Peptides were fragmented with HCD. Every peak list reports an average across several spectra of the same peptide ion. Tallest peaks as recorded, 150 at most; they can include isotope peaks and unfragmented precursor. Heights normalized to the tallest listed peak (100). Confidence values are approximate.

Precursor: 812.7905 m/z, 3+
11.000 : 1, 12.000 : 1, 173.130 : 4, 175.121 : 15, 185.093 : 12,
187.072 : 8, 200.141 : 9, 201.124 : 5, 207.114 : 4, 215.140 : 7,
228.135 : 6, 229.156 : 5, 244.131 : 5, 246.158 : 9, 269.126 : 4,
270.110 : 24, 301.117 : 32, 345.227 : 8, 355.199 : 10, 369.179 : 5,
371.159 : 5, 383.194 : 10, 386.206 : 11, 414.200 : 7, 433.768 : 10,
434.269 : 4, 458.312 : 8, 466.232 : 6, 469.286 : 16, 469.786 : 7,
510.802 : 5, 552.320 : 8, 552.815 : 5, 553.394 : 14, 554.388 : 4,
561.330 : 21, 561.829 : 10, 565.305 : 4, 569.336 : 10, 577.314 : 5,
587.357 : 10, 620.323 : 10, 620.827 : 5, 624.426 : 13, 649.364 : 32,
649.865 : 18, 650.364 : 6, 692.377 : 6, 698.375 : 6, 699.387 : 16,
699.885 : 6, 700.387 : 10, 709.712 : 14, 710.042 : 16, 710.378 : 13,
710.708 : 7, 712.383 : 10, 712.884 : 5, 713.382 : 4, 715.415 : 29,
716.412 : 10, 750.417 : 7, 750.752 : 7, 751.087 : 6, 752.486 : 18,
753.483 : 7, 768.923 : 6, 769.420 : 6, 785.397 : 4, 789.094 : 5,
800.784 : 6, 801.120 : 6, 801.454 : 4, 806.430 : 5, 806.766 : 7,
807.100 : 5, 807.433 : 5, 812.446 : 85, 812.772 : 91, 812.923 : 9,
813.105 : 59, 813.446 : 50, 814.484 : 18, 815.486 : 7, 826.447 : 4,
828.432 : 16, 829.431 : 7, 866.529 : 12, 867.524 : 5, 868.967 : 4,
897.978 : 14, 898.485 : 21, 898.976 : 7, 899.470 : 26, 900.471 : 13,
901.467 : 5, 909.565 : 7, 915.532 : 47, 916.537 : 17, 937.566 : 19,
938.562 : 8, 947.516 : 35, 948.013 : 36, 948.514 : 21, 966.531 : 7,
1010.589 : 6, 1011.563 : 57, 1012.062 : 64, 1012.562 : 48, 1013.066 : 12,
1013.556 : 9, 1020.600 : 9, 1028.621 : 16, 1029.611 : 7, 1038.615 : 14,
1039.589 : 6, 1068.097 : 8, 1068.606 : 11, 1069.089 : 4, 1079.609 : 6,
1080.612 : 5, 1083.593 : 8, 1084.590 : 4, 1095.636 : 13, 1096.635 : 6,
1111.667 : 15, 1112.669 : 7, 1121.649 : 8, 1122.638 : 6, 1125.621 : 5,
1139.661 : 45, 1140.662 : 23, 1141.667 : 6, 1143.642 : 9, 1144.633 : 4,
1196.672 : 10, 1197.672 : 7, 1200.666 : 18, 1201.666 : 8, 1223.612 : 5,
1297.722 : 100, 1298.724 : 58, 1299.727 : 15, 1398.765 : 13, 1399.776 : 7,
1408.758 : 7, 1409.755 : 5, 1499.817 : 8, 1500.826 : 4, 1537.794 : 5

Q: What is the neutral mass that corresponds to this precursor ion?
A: 2435.350 Da = 3 × (m/z − 1.00728).

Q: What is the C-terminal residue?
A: Arginine, i.e. R.

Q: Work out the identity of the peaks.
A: 175.12 is y_1 | 246.16 is y_2 | 345.23 is y_3 | 458.31 is y_4 | 587.36 is y_5 | 715.42 is y_6 | 814.48 is y_7 | 915.53 is y_8 | 1028.62 is y_9 | 1143.64 is y_10 | 1200.67 is y_11 | 1297.72 is y_12 | 649.36 is y_12^2+ | 1398.77 is y_13 | 1499.82 is y_14 | 750.42 is y_14^2+ | 624.43 is b_6 | 752.49 is b_7 | 866.53 is b_8 | 433.77 is b_8^2+ | 937.57 is b_9 | 469.29 is b_9^2+ | 1038.62 is b_10 | 1139.66 is b_11 | 1408.76 is b_14 | 897.98 is y_17-18^2+ | 1020.60 is b_10-18 | 510.80 is b_10-18^2+ | 1121.65 is b_11-18 | 1122.64 is b_11-17 | 561.33 is b_11-18^2+ | 909.57 is a_9 | 1111.67 is a_11 | 173.13 is internal TV-28 | 200.14 is internal VQ-28 | 201.12 is internal TV | 215.14 is internal IT | 228.14 is internal VQ | 270.11 is internal PGD | 371.16 is internal TPGD | 383.19 is internal PGDI | 434.27 is b_8^2+ isotope | 469.79 is b_9^2+ isotope | 561.83 is b_11-18^2+ isotope | 649.87 is y_12^2+ isotope | 650.36 is y_12^2+ 2nd isotope | 716.41 is y_6 isotope | 753.48 is b_7 isotope | 815.49 is y_7 isotope | 867.52 is b_8 isotope | 898.49 is y_17-18^2+ isotope | 898.98 is y_17-18^2+ 2nd isotope | 916.54 is y_8 isotope | 938.56 is b_9 isotope | 1029.61 is y_9 isotope | 1112.67 is a_11 isotope | 1140.66 is b_11 isotope | 1141.67 is b_11 2nd isotope | 1144.63 is y_10 isotope | 1201.67 is y_11 isotope | 1298.72 is y_12 isotope | 1299.73 is y_12 2nd isotope | 1399.78 is y_13 isotope | 1409.76 is b_14 isotope | 1500.83 is y_14 isotope

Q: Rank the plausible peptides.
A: RIGLLAQNATTPGDITVQELVAR
P(correct): 99%

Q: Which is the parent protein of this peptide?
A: Ferric enterobactin transport ATP-binding protein FepC (fepC, P23878), residues 82 to 104.

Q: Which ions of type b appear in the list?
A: b6, b7, b8, b9, b10, b11 and b14.

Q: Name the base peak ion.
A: Peak m/z 1297.722 -> y_12: the last 12 residues (PGDITVQELVAR), charge 1+.